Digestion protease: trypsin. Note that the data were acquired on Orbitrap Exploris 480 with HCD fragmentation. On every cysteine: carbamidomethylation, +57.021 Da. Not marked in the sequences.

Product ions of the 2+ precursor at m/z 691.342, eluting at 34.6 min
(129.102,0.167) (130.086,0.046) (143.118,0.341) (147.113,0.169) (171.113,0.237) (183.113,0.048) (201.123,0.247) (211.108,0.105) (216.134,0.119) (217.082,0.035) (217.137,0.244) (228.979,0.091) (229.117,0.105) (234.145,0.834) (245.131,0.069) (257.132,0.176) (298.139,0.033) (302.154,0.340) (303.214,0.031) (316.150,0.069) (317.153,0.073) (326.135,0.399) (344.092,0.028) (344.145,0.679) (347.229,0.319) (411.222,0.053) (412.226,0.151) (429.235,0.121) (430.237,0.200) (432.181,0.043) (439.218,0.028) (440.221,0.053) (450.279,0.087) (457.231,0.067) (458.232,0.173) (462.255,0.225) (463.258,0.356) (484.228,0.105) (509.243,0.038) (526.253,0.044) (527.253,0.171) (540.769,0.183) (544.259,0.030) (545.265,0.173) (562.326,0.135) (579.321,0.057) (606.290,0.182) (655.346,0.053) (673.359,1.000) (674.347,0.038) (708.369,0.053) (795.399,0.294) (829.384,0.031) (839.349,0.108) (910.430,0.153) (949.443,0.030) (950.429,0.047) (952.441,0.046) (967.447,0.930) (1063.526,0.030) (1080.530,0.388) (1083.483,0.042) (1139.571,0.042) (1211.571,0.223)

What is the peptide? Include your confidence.
1. GIMLGDSEEFRK, very high

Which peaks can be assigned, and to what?
967.447 (y8); 1080.530 (y9); 143.118 (a2); 302.154 (b3); 795.399 (y6); 171.113 (b2); 1211.571 (y10); 540.769 (y9 2+); 606.290 (y10 2+); 147.113 (y1); 129.102 (y1-H2O); 910.430 (y7); 484.228 (y8 2+); 450.279 (y3); 579.321 (y4); 708.369 (y5); 950.429 (y8-NH3); 130.086 (y1-NH3); 303.214 (y2); 949.443 (y8-H2O)

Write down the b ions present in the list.
b2 and b3.